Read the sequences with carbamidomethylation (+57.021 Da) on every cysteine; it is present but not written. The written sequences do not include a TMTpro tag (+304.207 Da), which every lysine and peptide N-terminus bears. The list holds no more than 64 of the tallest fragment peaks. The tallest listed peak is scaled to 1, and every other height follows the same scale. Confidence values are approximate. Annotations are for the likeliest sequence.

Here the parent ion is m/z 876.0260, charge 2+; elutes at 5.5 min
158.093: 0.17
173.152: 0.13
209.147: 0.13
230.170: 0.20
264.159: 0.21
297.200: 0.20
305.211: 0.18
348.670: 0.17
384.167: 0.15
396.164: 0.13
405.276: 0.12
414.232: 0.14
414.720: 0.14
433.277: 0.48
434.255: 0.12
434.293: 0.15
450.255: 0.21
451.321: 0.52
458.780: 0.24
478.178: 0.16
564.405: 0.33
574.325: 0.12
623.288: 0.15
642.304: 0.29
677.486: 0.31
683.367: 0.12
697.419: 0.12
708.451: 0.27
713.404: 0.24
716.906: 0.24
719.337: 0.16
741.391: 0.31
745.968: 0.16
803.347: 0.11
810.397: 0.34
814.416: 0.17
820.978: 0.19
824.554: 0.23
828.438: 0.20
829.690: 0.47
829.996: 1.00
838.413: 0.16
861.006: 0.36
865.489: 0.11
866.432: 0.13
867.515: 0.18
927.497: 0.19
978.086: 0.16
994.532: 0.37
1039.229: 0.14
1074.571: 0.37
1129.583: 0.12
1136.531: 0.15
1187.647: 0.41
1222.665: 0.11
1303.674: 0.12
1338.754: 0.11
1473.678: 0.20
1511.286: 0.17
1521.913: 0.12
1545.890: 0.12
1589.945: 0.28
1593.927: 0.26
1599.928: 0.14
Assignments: 396.164 -> internal-GHNS, 405.276 -> a1, 414.720 -> b5^2, 433.277 -> b1, 434.293 -> y1-NH3, 451.321 -> y1, 564.405 -> y2, 677.486 -> y3, 713.404 -> a4, 741.391 -> b4, 824.554 -> y4, 828.438 -> b5, 867.515 -> precursor-NH3^2, 927.497 -> b6, 1074.571 -> b7, 1187.647 -> b8
Sequences that fit: {"QGHNSVFLIK": 0.99}
Molecular formula: C68[13C]14H133N17[15N]4O20; Calculated mass: 1750.0387 Da; Precursor mass error: -0.7 ppm; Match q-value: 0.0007; Protein: Hemopexin (HPX, P02790); Protein positions: 103-112; Species: Homo sapiens; Precursor neutral mass: 1750.037 Da; Order not fixed by the main ion series: G2-N4

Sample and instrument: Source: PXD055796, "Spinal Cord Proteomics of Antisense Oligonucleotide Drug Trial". Source organism: Homo sapiens. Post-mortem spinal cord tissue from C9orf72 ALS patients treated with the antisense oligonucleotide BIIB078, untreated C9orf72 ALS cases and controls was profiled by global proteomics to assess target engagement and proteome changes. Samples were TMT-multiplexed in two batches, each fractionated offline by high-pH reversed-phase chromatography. The peptides result from digestion with trypsin. Fragment spectra were generated by HCD and measured on Orbitrap Astral.